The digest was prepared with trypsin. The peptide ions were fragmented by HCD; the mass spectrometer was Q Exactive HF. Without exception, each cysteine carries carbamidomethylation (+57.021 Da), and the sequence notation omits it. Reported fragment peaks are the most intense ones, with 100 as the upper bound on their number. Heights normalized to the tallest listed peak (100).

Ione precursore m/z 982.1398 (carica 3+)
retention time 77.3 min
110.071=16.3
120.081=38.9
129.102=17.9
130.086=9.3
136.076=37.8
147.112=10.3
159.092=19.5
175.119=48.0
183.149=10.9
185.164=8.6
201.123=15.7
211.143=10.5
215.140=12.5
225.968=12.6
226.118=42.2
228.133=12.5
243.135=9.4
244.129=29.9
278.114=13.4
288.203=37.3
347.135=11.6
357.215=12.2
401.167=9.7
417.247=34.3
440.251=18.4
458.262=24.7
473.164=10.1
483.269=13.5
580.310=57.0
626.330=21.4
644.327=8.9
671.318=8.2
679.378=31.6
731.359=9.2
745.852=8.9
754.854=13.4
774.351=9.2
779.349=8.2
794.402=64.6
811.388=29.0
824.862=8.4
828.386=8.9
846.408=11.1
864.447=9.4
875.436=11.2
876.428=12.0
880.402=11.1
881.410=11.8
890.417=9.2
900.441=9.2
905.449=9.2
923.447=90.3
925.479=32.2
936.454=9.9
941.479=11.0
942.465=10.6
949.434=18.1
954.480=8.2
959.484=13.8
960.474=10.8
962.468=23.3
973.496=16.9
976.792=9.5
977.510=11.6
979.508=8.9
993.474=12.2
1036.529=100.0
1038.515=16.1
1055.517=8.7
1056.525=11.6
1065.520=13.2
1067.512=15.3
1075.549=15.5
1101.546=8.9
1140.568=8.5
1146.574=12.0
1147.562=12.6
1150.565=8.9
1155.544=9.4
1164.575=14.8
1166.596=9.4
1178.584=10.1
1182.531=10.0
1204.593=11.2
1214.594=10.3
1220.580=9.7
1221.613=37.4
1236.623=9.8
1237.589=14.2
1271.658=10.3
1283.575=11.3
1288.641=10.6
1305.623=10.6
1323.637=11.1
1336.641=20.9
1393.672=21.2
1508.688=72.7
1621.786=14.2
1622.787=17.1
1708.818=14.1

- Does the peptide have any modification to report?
  Yes: deamidation on N14.

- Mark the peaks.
  - y(1) +R, 175.119
- y(2) +I, 288.203
- y(3) +E, 417.247
- y(4) +Y, 580.310
- y(5) +V, 679.378
- y(6) +D, 794.402
- y(7) +E, 923.447
- y(8) +L, 1036.529
- y(9) +Q, 1164.575
- y(10) +G, 1221.613
- y(11) +D, 1336.641
- y(12) +G, 1393.672
- y(13) +N(+0.98), 1508.688
- y(13)^2, 754.854
- y(14) +L, 1621.786
- y(14)^2, 811.388
- y(15) +S, 1708.818
- y(17)^2 +NY, 993.474
- b(3) +GSV, 244.129
- b(4) +L, 357.215
- b(5) +T, 458.262
- b(8) +WSD, 846.408
- b(9) +I, 959.484
- b(12) +NYS, 1323.637
- y(7)-H2O, 905.449
- y(9)-H2O, 1146.574
- y(9)-NH3, 1147.562
- y(10)-NH3, 1204.593
- y(13)-H2O^2, 745.852
- b(3)-H2O, 226.118
- b(5)-H2O, 440.251
- b(6)-H2O, 626.330
- b(8)-H2O, 828.386
- b(9)-H2O, 941.479
- b(10)-H2O, 1055.517
- b(12)-H2O, 1305.623
- int SL, 201.123
- int LT, 215.140
- int IN, 228.133
- int LE, 243.135
- int NY, 278.114
- int LN(+0.98)GD, 401.167
- imm(Y), 136.076
- imm(W), 159.092
- y(14) iso1, 1622.787

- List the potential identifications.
  GSVLTWSDINYSLN(+0.98)GDGQLEDVYEIR
Assignment confidence: 0.90

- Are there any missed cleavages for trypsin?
  Missed sites: 0.